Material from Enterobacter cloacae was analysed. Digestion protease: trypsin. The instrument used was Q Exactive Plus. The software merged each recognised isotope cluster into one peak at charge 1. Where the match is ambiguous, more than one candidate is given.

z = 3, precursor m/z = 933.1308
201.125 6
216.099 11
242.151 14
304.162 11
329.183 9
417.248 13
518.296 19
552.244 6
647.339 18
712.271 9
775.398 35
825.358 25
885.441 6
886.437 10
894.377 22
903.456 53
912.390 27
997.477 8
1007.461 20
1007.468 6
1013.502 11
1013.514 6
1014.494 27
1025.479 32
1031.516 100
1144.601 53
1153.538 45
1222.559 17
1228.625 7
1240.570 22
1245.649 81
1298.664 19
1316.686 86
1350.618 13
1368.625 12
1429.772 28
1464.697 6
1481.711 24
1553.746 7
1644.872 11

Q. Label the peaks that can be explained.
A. 201.125 (int LS); 216.099 (int QS); 242.151 (int LQ); 304.162 (y2); 329.183 (int SLQ); 417.248 (y3); 518.296 (y4); 552.244 (b5); 647.339 (y5); 712.271 (b6); 775.398 (y6); 825.358 (b7); 885.441 (y7-H2O); 886.437 (y7-NH3); 894.377 (b8-H2O); 903.456 (y7); 912.390 (b8); 997.477 (a9); 1007.461 (b9-H2O); 1013.502 (y8-H2O); 1014.494 (y8-NH3); 1025.479 (b9); 1031.516 (y8); 1144.601 (y9); 1153.538 (b10); 1222.559 (b11-H2O); 1228.625 (y10-NH3); 1240.570 (b11); 1245.649 (y10); 1298.664 (y11-H2O); 1316.686 (y11); 1350.618 (b12-H2O); 1368.625 (b12); 1429.772 (y12); 1464.697 (b13-NH3); 1481.711 (b13); 1644.872 (y14)

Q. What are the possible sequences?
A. GIHDEC(cam)LSLQSQLATLQQQETLER - near certain, 99%

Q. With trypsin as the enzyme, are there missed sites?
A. Count: 0.